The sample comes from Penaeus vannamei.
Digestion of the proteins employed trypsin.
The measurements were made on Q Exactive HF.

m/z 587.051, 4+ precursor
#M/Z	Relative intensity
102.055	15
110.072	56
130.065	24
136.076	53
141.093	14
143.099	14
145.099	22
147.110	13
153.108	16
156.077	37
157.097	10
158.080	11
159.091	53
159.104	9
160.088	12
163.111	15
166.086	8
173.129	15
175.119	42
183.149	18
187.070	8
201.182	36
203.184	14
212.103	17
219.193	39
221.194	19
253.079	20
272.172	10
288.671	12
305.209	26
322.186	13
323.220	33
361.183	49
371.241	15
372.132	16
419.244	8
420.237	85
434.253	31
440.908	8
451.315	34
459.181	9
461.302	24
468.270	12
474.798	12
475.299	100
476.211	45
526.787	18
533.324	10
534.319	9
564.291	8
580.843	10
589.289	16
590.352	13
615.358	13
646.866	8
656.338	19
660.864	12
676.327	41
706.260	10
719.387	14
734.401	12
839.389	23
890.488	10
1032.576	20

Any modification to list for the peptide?
Yes. To report: an iTRAQ 8-plex tag on the N-terminus, an iTRAQ 8-plex tag on K3, carbamidomethylation on C6 and deamidation on N11.

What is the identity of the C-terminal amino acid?
Arginine, R.

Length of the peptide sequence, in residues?
14 amino acid residues.

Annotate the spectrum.
y1+ at 175.119; y3+ at 361.183; y4+ at 476.211; y5+ at 589.289; y6+ at 676.327; y7+ at 839.389; b1+ at 420.237; b3++ at 475.299; b5++ at 580.843; b6++ at 660.864; y4-NH3+ at 459.181; int(PNC(cam)) at 372.132; immonium E at 102.055; immonium Y at 136.076; immonium W at 159.091

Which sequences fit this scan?
(itraq8)-DPK(itraq8)PNC(cam)WYSIN(deam)GER
Probability: 99%